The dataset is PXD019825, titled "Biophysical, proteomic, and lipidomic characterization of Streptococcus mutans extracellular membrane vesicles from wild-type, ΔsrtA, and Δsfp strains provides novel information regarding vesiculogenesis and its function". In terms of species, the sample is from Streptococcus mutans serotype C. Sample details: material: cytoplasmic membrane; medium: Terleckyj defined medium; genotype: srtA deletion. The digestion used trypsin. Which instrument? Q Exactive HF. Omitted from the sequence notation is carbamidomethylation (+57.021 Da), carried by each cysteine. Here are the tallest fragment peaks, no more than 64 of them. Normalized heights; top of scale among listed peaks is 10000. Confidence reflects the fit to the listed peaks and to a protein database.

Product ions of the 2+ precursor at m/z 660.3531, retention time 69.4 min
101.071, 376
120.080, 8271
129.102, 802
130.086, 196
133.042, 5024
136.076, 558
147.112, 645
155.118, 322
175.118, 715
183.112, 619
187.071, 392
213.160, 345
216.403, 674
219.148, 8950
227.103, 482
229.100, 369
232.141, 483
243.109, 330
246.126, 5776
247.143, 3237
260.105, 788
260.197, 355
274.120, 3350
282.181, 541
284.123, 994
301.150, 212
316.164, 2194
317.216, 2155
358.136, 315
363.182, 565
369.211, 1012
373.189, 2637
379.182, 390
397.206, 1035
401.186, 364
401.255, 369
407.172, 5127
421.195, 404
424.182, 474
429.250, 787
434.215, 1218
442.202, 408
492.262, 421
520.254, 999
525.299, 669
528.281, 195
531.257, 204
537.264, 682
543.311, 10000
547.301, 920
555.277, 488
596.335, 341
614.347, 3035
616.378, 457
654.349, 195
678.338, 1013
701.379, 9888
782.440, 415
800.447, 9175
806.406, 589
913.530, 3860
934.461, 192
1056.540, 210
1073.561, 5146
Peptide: FVCLVSAPEGLK, very high, 99%
Molecular formula: C60H98N14O17S; Precursor mass error: -2.9 ppm; Explained intensity: 84%; Organism: Streptococcus mutans; Residues the ladder does not order: F1-V2, P8-E9
Annotation: 147.11 is y1 +K; 260.20 is y2 +L; 317.22 is y3 +G; 543.31 is y5 +PE; 614.35 is y6 +A; 701.38 is y7 +S; 800.45 is y8 +V; 913.53 is y9 +L; 1073.56 is y10 +C; 247.14 is b2 +FV; 407.17 is b3 +C; 520.25 is b4 +L; 129.10 is y1-H2O; 130.09 is y1-NH3; 525.30 is y5-H2O; 596.34 is y6-H2O; 782.44 is y8-H2O; 1056.54 is y10-NH3; 528.28 is y10-H2O(2+); 219.15 is a2; 379.18 is a3; 492.26 is a4; 187.07 is EG internal; 213.16 is LV internal; 227.10 is PE internal; 246.13 is CL-CO internal; 260.11 is VC internal; 274.12 is CL internal; 284.12 is PEG internal; 373.19 is VCL internal; 397.21 is PEGL internal; 120.08 is imm F; 133.04 is imm C(cam)